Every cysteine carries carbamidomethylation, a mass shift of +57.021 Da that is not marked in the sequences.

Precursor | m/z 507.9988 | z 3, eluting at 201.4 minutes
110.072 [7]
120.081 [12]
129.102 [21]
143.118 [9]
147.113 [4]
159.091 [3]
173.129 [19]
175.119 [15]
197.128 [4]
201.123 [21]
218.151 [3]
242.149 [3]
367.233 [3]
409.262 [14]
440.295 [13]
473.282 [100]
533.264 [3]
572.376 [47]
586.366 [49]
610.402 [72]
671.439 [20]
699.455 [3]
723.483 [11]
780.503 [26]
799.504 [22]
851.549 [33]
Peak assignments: y1 147.113 | y2 218.151 | y6 572.376 | y7 671.439 | y9 799.504 | b4 440.295 | b6 610.402 | b7 723.483 | b8 780.503 | b9 851.549 | y1-H2O 129.102 | y2-NH3 201.123 | internal-LGA 242.149
Best match: RLGILGLGAVGLAIAK, near certain
Modified residues: none
Elemental formula: C70H128N20O17
Calculated mass: 1520.9766 Da
Error: -1.4 ppm
Bonds covered: 8 of 15
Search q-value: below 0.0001
Protein's organism: Pseudomonas putida
Residues whose order the peaks leave open: R1-I4, L5-G6, G11-I14

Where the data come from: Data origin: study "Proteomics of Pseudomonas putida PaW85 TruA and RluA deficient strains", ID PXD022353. Organism: Pseudomonas putida KT2440. Sample details: strain: PaW85 (KT2440 isogenic); material: whole cells; genotype: truA deletion; medium: M9 glucose + casamino acids; time: mid-log phase. Proteins were proteolysed with trypsin. The data come from LTQ Orbitrap XL.